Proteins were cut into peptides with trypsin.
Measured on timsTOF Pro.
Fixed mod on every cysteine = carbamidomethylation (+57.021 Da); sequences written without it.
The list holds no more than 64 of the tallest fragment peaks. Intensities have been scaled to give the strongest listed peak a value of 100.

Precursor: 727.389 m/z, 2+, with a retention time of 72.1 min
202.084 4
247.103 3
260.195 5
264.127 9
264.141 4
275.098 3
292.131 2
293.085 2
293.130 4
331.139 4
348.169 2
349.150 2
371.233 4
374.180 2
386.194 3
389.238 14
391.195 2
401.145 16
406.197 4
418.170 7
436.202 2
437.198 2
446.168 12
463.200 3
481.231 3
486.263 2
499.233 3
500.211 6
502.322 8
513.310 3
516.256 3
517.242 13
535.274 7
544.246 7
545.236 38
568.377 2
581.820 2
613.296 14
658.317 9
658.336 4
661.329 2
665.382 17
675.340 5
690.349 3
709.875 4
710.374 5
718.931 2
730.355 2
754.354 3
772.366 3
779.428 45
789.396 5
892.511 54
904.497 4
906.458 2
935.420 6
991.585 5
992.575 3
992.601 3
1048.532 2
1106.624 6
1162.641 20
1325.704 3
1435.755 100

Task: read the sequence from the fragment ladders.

Converting the precursor at m/z 727.389 (2+) to neutral mass gives 1452.763 Da.

y ions in order from the C-terminus, measured from water plus a proton (19.018):
y2 260.195: +241.177 = tentatively K + L/I, order unknown
y3 389.238: +129.043 = E
y4 502.322: +113.084 = L/I
y5 665.382: +163.060 = Y
y6 779.428: +114.046 = N
y7 892.511: +113.083 = L/I
y8 991.585: +99.074 = V
y10 1162.641: +171.056 = tentatively G + N, order unknown
y11 1325.704: +163.063 = Y
What is left from the last y ion to MH+: 128.07 = Q

The b ions, taken from the N-terminus, build up from a proton (1.007):
b2 292.131: +291.124 = tentatively Q + Y, order unknown
b3 349.150: +57.019 = G
b4 463.200: +114.050 = N
b6 675.340: +212.140 = tentatively L/I + V, order unknown
b7 789.396: +114.056 = N

These singly charged ions give only part of the sequence: QYGNVLNYLE[241.177 Da]. L = Leu or Ile.

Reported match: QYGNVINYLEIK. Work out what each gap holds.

Gap 241.177 -> IK (241.179)
The whole peptide comes to 1452.761 Da, against 1452.763 measured.

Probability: 99%
Marked peaks: y(2) at 260.195; b(2)-NH3 at 275.098; b(2) at 292.131; b(3)-H2O at 331.139; b(3) at 349.150; y(3)-H2O at 371.233; y(3) at 389.238; internal INY at 391.195; internal YLE at 406.197; b(4)-NH3 at 446.168; b(4) at 463.200; y(4) at 502.322; b(5)-H2O at 544.246; b(5)-NH3 at 545.236; y(10)++ at 581.820; b(6)-NH3 at 658.317; y(5) at 665.382; b(6) at 675.340; b(7)-NH3 at 772.366; y(6) at 779.428; b(7) at 789.396; y(7) at 892.511; b(8)-NH3 at 935.420; y(8) at 991.585; y(10) at 1162.641; y(11) at 1325.704